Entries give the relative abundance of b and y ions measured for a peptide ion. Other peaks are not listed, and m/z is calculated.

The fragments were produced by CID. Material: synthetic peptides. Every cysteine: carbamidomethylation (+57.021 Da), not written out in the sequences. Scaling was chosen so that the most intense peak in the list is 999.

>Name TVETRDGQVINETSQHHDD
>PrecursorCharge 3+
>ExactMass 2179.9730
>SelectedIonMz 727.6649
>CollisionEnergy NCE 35
1658.798 9 <b15>
1594.673 2 <y14>
1530.740 11 <b14>
1479.646 13 <y13>
1443.707 9 <b13>
1342.660 65 <b12>
1294.566 24 <y11>
1213.617 86 <b11>
1195.497 207 <y10>
1099.574 416 <b10>
1082.413 947 <y9>
1040.470 52 <y18 2+>
1024.475 54 <b18 2+>
990.936 999 <y17 2+>
986.490 983 <b9>
968.370 397 <y8>
966.962 181 <b17 2+>
926.414 294 <y16 2+>
898.432 130 <b16 2+>
887.422 548 <b8>
875.891 34 <y15 2+>
839.328 572 <y7>
829.903 27 <b15 2+>
797.840 31 <y14 2+>
765.873 17 <b14 2+>
759.363 52 <b7>
740.327 89 <y13 2+>
738.280 278 <y6>
722.357 2 <b13 2+>
711.816 55 <y12 2+>
702.342 138 <b6>
671.833 175 <b12 2+>
651.248 133 <y5>
647.787 148 <y11 2+>
607.312 52 <b11 2+>
598.252 347 <y10 2+>
587.315 108 <b5>
550.291 65 <b10 2+>
541.710 321 <y9 2+>
523.190 298 <y4>
493.749 157 <b9 2+>
484.689 159 <y8 2+>
444.215 93 <b8 2+>
431.214 20 <b4>
420.168 141 <y7 2+>
386.131 187 <y3>
380.185 27 <b7 2+>
369.644 54 <y6 2+>
330.166 32 <b3>
326.128 4 <y5 2+>
294.161 6 <b5 2+>
262.098 8 <y4 2+>
249.072 32 <y2>

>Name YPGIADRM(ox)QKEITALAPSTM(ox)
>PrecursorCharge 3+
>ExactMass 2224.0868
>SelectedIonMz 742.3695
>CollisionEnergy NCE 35
1703.879 1 <b15>
1418.710 1 <b12>
1305.672 1 <y12>
1305.626 1 <b11>
1177.613 1 <y11>
1176.583 16 <b10>
1049.518 10 <y10>
1048.488 6 <b9>
1031.519 85 <y19 2+>
1030.528 196 <b19 2+>
982.993 104 <y18 2+>
980.004 112 <b18 2+>
954.482 11 <y17 2+>
936.488 46 <b17 2+>
920.476 5 <y9>
920.429 5 <b8>
897.940 19 <y16 2+>
887.961 999 <b16 2+>
862.421 13 <y15 2+>
852.443 213 <b15 2+>
807.392 8 <y8>
795.901 16 <b14 2+>
773.394 5 <b7>
760.382 15 <b13 2+>
706.344 22 <y7>
653.340 21 <y12 2+>
653.316 21 <b11 2+>
635.307 17 <y6>
617.293 19 <b6>
589.310 8 <y11 2+>
522.223 68 <y5>
502.266 5 <b5>
451.186 207 <y4>
431.229 7 <b4>
387.201 9 <b7 2+>
354.133 5 <y3>
318.145 12 <b3>
267.101 20 <y2>
261.123 2 <b2>

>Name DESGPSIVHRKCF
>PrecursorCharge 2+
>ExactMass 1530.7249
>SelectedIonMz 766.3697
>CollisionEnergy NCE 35
1287.663 14 <y11>
1206.623 80 <b11>
1200.631 18 <y10>
1143.609 46 <y9>
1078.528 86 <b10>
1046.556 21 <y8>
959.524 66 <y7>
922.427 99 <b9>
846.440 401 <y6>
785.368 19 <b8>
747.372 348 <y5>
708.856 999 <y12 2+>
686.299 20 <b7>
683.830 133 <b12 2+>
644.335 631 <y11 2+>
610.313 223 <y4>
603.815 133 <b11 2+>
600.819 138 <y10 2+>
573.215 32 <b6>
572.308 185 <y9 2+>
486.183 12 <b5>
480.266 10 <y7 2+>
454.212 60 <y3>
389.130 8 <b4>
332.109 3 <b3>
326.117 58 <y2>
245.077 3 <b2>

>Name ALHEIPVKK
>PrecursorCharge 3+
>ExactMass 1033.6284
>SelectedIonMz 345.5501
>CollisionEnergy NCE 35
888.530 1 <b8>
850.515 1 <y7>
760.435 9 <b7>
713.456 62 <y6>
661.367 10 <b6>
584.413 90 <y5>
564.314 279 <b5>
482.303 290 <y8 2+>
471.329 999 <y4>
451.230 422 <b4>
444.769 5 <b8 2+>
425.761 891 <y7 2+>
380.721 166 <b7 2+>
374.276 248 <y3>
322.187 648 <b3>
187.642 9 <y3 2+>
161.597 1 <b3 2+>

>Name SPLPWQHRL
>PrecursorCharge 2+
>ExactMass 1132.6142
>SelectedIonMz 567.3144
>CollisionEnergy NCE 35
1046.589 1 <y8>
1002.527 6 <b8>
949.537 85 <y7>
846.426 17 <b7>
836.453 999 <y6>
739.400 93 <y5>
709.367 36 <b6>
581.308 6 <b5>
553.320 170 <y4>
523.798 72 <y8 2+>
501.767 321 <b8 2+>
475.272 592 <y7 2+>
425.262 117 <y3>
418.730 860 <y6 2+>
395.229 10 <b4>
370.204 47 <y5 2+>
298.176 146 <b3>
288.203 42 <y2>
277.164 8 <y4 2+>
185.092 44 <b2>

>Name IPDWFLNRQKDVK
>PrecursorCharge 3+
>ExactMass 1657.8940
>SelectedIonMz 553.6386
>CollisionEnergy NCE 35
1512.796 1 <b12>
1170.605 3 <b9>
1147.658 1 <y9>
1042.547 4 <b8>
1000.590 1 <y8>
887.506 3 <y7>
886.446 4 <b7>
773.463 665 <y6>
773.412 665 <y12 2+>
772.403 13 <b6>
756.902 50 <b12 2+>
724.886 254 <y11 2+>
707.367 999 <b11 2+>
667.372 101 <y10 2+>
659.319 36 <b5>
649.854 28 <b10 2+>
617.362 12 <y5>
585.806 16 <b9 2+>
574.333 69 <y9 2+>
521.777 55 <b8 2+>
512.250 25 <b4>
500.799 21 <y8 2+>
489.303 5 <y4>
444.257 17 <y7 2+>
387.235 6 <y6 2+>
361.208 14 <y3>
326.171 16 <b3>
309.184 2 <y5 2+>
246.181 340 <y2>
245.155 3 <y4 2+>
211.144 22 <b2>
181.108 1 <y3 2+>

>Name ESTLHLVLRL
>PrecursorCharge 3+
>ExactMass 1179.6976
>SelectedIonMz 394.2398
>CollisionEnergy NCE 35
964.630 1 <y8>
780.425 1 <b7>
750.498 1 <y6>
681.357 1 <b6>
613.440 15 <y5>
568.273 3 <b5>
526.335 23 <y9 2+>
525.309 7 <b9 2+>
500.355 100 <y4>
482.819 281 <y8 2+>
447.258 2 <b8 2+>
432.295 296 <y7 2+>
431.214 1 <b4>
401.287 999 <y3>
390.716 1 <b7 2+>
375.753 399 <y6 2+>
341.182 9 <b6 2+>
318.130 55 <b3>
307.223 38 <y5 2+>
288.203 41 <y2>
284.640 3 <b5 2+>
250.681 34 <y4 2+>
217.082 9 <b2>
201.147 28 <y3 2+>
144.605 1 <y2 2+>
132.102 5 <y1>

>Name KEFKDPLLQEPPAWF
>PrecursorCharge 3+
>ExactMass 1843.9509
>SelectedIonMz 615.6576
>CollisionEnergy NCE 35
1493.800 1 <b13>
1440.752 1 <y12>
1422.763 1 <b12>
1228.657 1 <b10>
1197.630 1 <y10>
1100.578 1 <y9>
1099.615 1 <b9>
987.493 2 <y8>
971.556 1 <b8>
874.409 2 <y7>
858.935 6 <y14 2+>
858.472 6 <b7>
840.443 999 <b14 2+>
794.414 3 <y13 2+>
747.404 434 <b13 2+>
746.351 6 <y6>
745.388 2 <b6>
720.880 1 <y12 2+>
711.885 12 <b12 2+>
663.359 8 <b11 2+>
648.335 2 <b5>
617.308 1 <y5>
550.311 15 <b9 2+>
533.308 17 <b4>
520.255 7 <y4>
486.282 7 <b8 2+>
429.740 3 <b7 2+>
423.203 3 <y3>
405.213 1 <b3>
373.198 2 <b6 2+>
352.166 40 <y2>
267.158 1 <b4 2+>
258.145 2 <b2>
203.110 1 <b3 2+>

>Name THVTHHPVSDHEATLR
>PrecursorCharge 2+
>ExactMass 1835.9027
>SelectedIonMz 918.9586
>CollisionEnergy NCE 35
1662.798 17 <b15>
1598.803 6 <y14>
1549.714 2 <b14>
1499.735 63 <y13>
1448.667 11 <b13>
1398.687 84 <y12>
1377.629 37 <b12>
1261.628 359 <y11>
1248.587 13 <b11>
1124.569 999 <y10>
1111.528 265 <b10>
1027.517 24 <y9>
996.501 7 <b9>
928.448 42 <y8>
868.435 36 <y15 2+>
841.416 27 <y7>
831.903 10 <b15 2+>
810.401 12 <b7>
799.905 139 <y14 2+>
775.361 5 <b14 2+>
750.371 77 <y13 2+>
726.389 476 <y6>
724.837 8 <b13 2+>
713.348 332 <b6>
699.847 23 <y12 2+>
689.318 4 <b12 2+>
631.318 36 <y11 2+>
624.797 5 <b11 2+>
589.330 16 <y5>
576.289 73 <b5>
562.788 8 <y10 2+>
514.262 7 <y9 2+>
460.288 48 <y4>
455.238 1 <b8 2+>
439.230 23 <b4>
389.251 13 <y3>
338.182 44 <b3>
288.203 2 <y2>

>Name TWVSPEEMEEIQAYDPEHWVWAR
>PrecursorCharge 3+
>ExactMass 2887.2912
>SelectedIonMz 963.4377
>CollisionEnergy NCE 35
1693.741 1 <b14>
1670.807 2 <y13>
1557.723 4 <y12>
1530.678 2 <b13>
1459.641 1 <b12>
1429.665 4 <y11>
1358.628 4 <y10>
1357.597 1 <b22 2+>
1331.582 3 <b11>
1301.089 999 <y21 2+>
1251.555 948 <y20 2+>
1229.039 2 <b20 2+>
1218.498 7 <b10>
1208.039 657 <y19 2+>
1195.564 12 <y9>
1179.505 6 <b19 2+>
1159.513 19 <y18 2+>
1094.991 4 <y17 2+>
1089.456 5 <b9>
1086.465 10 <b18 2+>
1080.537 23 <y8>
1030.470 34 <y16 2+>
983.485 5 <y7>
900.429 18 <y14 2+>
854.442 5 <y6>
835.907 16 <y13 2+>
829.373 10 <b7>
779.365 13 <y12 2+>
717.383 11 <y5>
715.336 7 <y11 2+>
700.330 8 <b6>
679.817 5 <y10 2+>
598.286 9 <y9 2+>
571.287 4 <b5>
540.772 10 <y8 2+>
531.304 9 <y4>
492.246 1 <y7 2+>
474.235 29 <b4>
432.235 6 <y3>
427.725 1 <y6 2+>
387.203 59 <b3>
359.195 3 <y5 2+>
288.134 72 <b2>

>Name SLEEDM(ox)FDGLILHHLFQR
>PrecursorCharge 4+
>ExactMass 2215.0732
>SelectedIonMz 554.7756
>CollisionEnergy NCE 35
1153.472 34 <b10>
1040.388 56 <b9>
1021.488 4 <b17 2+>
983.366 27 <b8>
957.459 5 <b16 2+>
950.532 8 <y7>
943.965 22 <y15 2+>
879.443 298 <y14 2+>
868.339 29 <b7>
837.448 29 <y6>
827.383 16 <b14 2+>
821.930 95 <y13 2+>
748.412 478 <y12 2+>
721.271 180 <b6>
710.354 185 <y17 3+>
700.389 32 <y5>
681.328 34 <b17 3+>
674.878 654 <y11 2+>
629.645 708 <y15 3+>
617.364 999 <y10 2+>
589.619 109 <b15 3+>
588.854 84 <y9 2+>
586.631 527 <y14 3+>
574.235 105 <b5>
563.330 26 <y4>
548.289 140 <y13 3+>
532.312 763 <y8 2+>
499.277 243 <y12 3+>
475.770 372 <y7 2+>
459.209 106 <b4>
450.254 203 <y11 3+>
450.246 203 <y3>
419.228 234 <y6 2+>
411.912 253 <y10 3+>
392.905 58 <y9 3+>
355.210 85 <y8 3+>
350.698 51 <y5 2+>
330.166 124 <b3>
303.178 17 <y2>
282.169 19 <y4 2+>
279.821 33 <y6 3+>
234.134 7 <y5 3+>
201.123 741 <b2>
175.119 35 <y1>

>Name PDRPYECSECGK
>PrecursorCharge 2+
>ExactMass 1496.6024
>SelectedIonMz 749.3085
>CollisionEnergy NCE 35
1400.557 5 <y11>
1351.504 101 <b11>
1294.483 71 <b10>
1285.530 13 <y10>
1134.452 393 <b9>
1129.429 303 <y9>
1032.376 16 <y8>
1005.409 48 <b8>
918.377 54 <b7>
869.313 55 <y7>
758.347 127 <b6>
740.270 306 <y6>
700.782 82 <y11 2+>
676.256 36 <b11 2+>
647.745 38 <b10 2+>
643.269 999 <y10 2+>
629.304 60 <b5>
580.240 58 <y5>
567.730 28 <b9 2+>
565.218 9 <y9 2+>
516.692 2 <y8 2+>
503.208 7 <b8 2+>
493.208 15 <y4>
466.241 3 <b4>
459.692 8 <b7 2+>
435.160 3 <y7 2+>
379.677 2 <b6 2+>
369.188 134 <b3>
364.165 182 <y3>
213.087 2 <b2>

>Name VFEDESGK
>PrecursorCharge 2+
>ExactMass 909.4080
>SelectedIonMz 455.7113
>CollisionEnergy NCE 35
811.347 166 <y7>
764.310 3 <b7>
707.288 9 <b6>
664.278 999 <y6>
620.256 13 <b5>
535.236 127 <y5>
491.214 12 <b4>
420.209 28 <y4>
406.177 38 <y7 2+>
376.187 33 <b3>
332.643 2 <y6 2+>
291.166 24 <y3>
268.122 1 <y5 2+>
247.144 262 <b2>
204.134 6 <y2>
147.113 2 <y1>